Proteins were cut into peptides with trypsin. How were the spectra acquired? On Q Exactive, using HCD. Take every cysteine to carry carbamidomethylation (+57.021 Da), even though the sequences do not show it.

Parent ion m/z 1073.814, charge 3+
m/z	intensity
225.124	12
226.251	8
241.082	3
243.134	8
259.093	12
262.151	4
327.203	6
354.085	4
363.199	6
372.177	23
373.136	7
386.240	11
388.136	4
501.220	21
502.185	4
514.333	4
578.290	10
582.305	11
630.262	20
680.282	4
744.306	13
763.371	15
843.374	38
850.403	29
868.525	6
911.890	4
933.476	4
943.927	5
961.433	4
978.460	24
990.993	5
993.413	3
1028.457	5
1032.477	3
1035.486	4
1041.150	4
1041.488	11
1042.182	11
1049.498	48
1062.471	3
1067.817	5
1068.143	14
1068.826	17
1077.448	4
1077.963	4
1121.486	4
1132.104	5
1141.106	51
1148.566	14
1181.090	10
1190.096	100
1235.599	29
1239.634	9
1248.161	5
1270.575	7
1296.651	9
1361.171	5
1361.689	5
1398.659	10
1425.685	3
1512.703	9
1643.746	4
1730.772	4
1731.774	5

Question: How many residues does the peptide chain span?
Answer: Peptide length = 29 residues.

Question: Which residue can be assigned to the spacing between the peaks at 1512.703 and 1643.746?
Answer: Observed difference: 131.043. Matching residue: methionine (M). Residue mass: 131.040.

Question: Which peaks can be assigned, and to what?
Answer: 262.151 = y2+ +SR, 363.199 = y3+ +T, 578.290 = y5+ +SQ, 763.371 = y7+ +GQ, 850.403 = y8+ +S, 978.460 = y9+ +Q, 1049.498 = y10+ +A, 1148.566 = y11+ +V, 1235.599 = y12+ +S, 1398.659 = y13+ +Y, 1512.703 = y14+ +N, 1643.746 = y15+ +M, 1730.772 = y16+ +S, 1270.575 = y24++, 354.085 = b2+ +WS[Phospho], 680.282 = b5+ +PTK, 1121.486 = b20++, 1032.477 = y10-NH3+, 582.305 = b5-H3PO4+, 943.927 = b17-H3PO4++, 1077.448 = b19-NH3++, 1041.150 = prec-H3PO4+++, 1067.817 = prec-H2O+++, 1068.143 = prec-NH3+++, 327.203 = PTK internal, 1041.488 = prec-H3PO4+++ iso1, 1731.774 = y16+ iso1

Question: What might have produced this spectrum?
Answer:
1. WS[Phospho]PTKPSPQSANQSMNYSVAQSGQSQTSR (0.98)

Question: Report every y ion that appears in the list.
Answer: y2, y3, y5, y7, y8, y9, y10, y11, y12, y13, y14, y15, y16 and y24.

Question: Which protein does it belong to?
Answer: Zinc finger CCCH domain-containing protein 19 (NERD, Q9SIV5), residues 1443 to 1471; the same sequence is also encoded elsewhere (other genes: 3).

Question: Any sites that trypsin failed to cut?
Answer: Missed sites: 0.

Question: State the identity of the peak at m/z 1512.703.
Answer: The signal at m/z 1512.703 is annotated y14+: the last 14 residues (NYSVAQSGQSQTSR), charge 1+.